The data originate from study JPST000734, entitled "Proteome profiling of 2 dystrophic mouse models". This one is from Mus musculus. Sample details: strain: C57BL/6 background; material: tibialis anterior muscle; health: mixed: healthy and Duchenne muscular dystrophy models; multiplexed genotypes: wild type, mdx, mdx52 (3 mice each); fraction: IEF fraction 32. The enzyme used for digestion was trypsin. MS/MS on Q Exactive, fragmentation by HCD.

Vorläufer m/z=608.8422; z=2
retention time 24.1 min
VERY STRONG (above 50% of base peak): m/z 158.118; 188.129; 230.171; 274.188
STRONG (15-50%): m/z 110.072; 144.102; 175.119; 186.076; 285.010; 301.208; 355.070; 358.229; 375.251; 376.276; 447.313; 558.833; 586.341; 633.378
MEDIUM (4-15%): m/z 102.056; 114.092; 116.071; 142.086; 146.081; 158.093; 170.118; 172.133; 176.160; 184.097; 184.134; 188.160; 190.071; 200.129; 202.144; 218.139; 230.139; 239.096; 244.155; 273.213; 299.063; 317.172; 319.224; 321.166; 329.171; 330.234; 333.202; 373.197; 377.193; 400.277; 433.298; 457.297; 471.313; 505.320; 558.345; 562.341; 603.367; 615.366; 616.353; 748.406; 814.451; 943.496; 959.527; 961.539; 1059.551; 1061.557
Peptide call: (tmt)-AVGEK(succ)EVR, probability 90%
Formula: C49[13C]4H90N13[15N]O18 | Precursor mass error: +3.0 ppm | Share of listed intensity explained: 29% | From protein: NADH dehydrogenase [ubiquinone] 1 alpha subcomplex subunit 9, mitochondrial (Ndufa9, Q9DC69) | Precursor neutral mass: 1215.670 Da
What each peak is:
175.119 y(1)+ +R
274.188 y(2)+ +V
301.208 b(1)+ +(tmt)-A
400.277 b(2)+ +V
457.297 b(3)+ +G
586.341 b(4)+ +E
814.451 b(5)+ +K(succ)
943.496 b(6)+ +E
158.093 y(1)-NH3+
273.213 a(1)+
558.345 a(4)+
102.056 immonium E
230.171 intact tag